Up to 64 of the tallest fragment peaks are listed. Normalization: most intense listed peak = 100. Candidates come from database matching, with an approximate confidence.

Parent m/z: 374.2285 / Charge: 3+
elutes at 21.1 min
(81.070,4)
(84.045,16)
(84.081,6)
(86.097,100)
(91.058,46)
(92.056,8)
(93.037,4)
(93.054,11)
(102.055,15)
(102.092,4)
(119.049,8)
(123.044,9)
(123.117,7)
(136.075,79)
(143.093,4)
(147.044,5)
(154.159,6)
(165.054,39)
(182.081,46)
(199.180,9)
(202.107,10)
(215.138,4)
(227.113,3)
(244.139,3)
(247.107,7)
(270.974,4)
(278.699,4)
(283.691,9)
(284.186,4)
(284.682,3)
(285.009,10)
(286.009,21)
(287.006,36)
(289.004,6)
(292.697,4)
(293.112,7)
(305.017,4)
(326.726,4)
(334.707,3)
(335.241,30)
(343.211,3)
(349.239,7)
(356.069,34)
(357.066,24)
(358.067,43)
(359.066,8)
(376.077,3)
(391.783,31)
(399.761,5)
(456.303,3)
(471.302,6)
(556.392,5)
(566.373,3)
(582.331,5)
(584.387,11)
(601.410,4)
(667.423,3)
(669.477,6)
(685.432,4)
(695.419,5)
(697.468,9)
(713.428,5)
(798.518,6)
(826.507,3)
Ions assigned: 84.05 is imm E-H2O; 84.08 is imm K-NH3; 86.10 is imm L/I; 102.06 is imm E; 136.08 is imm Y; 182.08 is y1; 227.11 is b2-NH3; 244.14 is b2; 283.69 is b5-H2O++; 284.19 is b5-NH3++; 292.70 is b5++; 293.11 is y2-H2O; 343.21 is b3; 349.24 is b6++; 471.30 is b4; 556.39 is a5; 566.37 is b5-H2O; 584.39 is b5; 669.48 is a6; 697.47 is b6
Putative peptide: SRVKLILEY
Confidence: 99%
Mods: none; Calculated mass: 1119.6652 Da; Cleavages seen: 6 of 8; Protein match: COP9 signalosome complex subunit 6 (COPS6, Q7L5N1); Neutral mass: 1119.664 Da

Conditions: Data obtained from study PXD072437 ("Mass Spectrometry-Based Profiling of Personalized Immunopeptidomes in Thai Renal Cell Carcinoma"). Origin (species): Homo sapiens. The sample: material: kidney tumour tissue; clinical group: renal cell carcinoma; extract: HLA class I immunopeptides (W6/32 immunoprecipitation); fraction: 6. Protease treatment was omitted before the peptides were measured. Mass spectrometer: Q Exactive HF.